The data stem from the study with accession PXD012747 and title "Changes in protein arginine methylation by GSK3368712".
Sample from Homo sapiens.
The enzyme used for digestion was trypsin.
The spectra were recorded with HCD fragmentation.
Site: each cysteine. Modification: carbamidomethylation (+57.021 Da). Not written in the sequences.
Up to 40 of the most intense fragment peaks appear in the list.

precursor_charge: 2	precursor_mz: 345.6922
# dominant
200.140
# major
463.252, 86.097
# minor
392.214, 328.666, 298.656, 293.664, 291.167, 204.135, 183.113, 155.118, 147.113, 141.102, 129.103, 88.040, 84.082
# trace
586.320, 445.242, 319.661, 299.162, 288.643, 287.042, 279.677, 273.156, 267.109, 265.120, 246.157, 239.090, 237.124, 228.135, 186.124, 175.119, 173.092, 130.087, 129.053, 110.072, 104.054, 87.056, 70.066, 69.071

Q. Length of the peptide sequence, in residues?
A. Peptide length = 7 residues.

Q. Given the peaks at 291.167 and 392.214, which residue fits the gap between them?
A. The gap equals 101.047 and corresponds to threonine (T), which has a residue mass of 101.048.

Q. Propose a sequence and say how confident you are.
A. NIATSGK (prob. 99%)

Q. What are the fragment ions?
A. 200.140 (a2), 463.252 (y5), 86.097 (imm(L/I)), 291.167 (y3), 84.082 (imm(K-NH3)), 129.103 (y1-H2O), 392.214 (y4), 204.135 (y2), 147.113 (y1), 228.135 (b2), 87.056 (a1), 445.242 (y5-H2O), 130.087 (y1-NH3), 186.124 (y2-H2O), 273.156 (y3-H2O), 173.092 (int AT)

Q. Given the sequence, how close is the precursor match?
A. Expected m/z 345.6927; deviation -1.4 ppm.

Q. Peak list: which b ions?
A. b2.

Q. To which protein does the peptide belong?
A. Glycogen phosphorylase, muscle form (PYGM, P11217), residues 805 to 811 (other genes whose proteins hold it: 1).